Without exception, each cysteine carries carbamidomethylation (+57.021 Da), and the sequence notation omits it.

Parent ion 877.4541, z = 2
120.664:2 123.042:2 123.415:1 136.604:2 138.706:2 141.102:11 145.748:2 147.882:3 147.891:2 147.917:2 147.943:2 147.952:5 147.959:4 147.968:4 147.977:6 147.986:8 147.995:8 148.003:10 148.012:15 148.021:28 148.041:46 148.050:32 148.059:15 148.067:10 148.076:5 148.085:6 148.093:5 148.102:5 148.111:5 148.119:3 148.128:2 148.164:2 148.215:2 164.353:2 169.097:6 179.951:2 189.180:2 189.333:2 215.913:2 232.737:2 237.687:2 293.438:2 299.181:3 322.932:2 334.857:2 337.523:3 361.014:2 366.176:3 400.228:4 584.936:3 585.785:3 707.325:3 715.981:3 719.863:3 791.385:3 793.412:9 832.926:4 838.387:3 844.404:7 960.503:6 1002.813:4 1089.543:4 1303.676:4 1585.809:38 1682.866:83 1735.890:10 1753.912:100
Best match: APPNATLEHFYLTSGK[Label:13C(6)15N(2)] [very low]
Precursor neutral mass: 1752.894 Da
Marked peaks:
299.181 y3
400.228 y4
960.503 y8
1089.543 y9
1303.676 y11
1585.809 y14
793.412 y14++
1682.866 y15
169.097 b2
832.926 y15-H2O++
791.385 b15-H2O++
141.102 a2
1753.912 precursor

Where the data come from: The sample under study is from Homo sapiens. The sample: strain: Jurkat T cells with heavy-labelled Raji B cells; material: PD-1-OST affinity-purified complexes from cell lysate; extract: Strep-Tactin affinity purification. The proteins had been digested by trypsin. MS/MS acquired on Orbitrap Fusion Lumos. Multiply charged fragments may be listed at their singly charged m/z, since the data were charge-deconvoluted.